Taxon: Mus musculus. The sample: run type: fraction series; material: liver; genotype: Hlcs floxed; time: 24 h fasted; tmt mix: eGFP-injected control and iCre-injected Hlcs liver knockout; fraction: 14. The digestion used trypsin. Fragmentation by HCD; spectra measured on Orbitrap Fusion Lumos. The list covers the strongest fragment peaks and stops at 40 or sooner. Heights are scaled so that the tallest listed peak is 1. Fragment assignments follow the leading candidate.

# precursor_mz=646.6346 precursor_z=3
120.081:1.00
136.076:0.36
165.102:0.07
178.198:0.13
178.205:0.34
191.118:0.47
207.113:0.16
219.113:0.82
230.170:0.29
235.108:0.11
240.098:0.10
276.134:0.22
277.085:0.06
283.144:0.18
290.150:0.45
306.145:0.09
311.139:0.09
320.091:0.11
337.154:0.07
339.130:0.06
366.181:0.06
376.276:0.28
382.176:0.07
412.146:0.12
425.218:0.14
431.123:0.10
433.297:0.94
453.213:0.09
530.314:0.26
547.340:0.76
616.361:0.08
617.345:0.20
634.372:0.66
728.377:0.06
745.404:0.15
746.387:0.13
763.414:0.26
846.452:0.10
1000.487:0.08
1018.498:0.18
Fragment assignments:
imm F 120.081
imm Y 136.076
a2+ 191.118
internal-AY-CO 207.113
b2+ 219.113
whole tag 230.170
internal-AY 235.108
internal-FQ 276.134
internal-M(+15.99)E 277.085
internal-YF-CO 283.144
b3+ 290.150
internal-AAY 306.145
internal-YF 311.139
internal-GDM(+15.99) 320.091
y1+ 376.276
internal-AYF 382.176
a4+ 425.218
y2+ 433.297
b4+ 453.213
y3-NH3+ 530.314
y3+ 547.340
y4-H2O+ 616.361
y4-NH3+ 617.345
y4+ 634.372
y5-H2O+ 745.404
y5-NH3+ 746.387
y5+ 763.414
y6-CH4SO+ 846.452
y8-CH4SO+ 1018.498
Top candidate: FAAYFQQGDM(+15.99)ESNGK(+229.16) [0.99]
Modified residues: oxidation on M10 and a TMT 6/10/11-plex tag on K15
Calculated mass: 1936.8828 Da
Mass error: -0.4 ppm
Matched intensity: 88%
Cleavages seen: 8 of 14
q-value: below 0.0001
Protein: Glucose-6-phosphate isomerase (Gpi, P06745)
Location: 348-362
Species: Mus musculus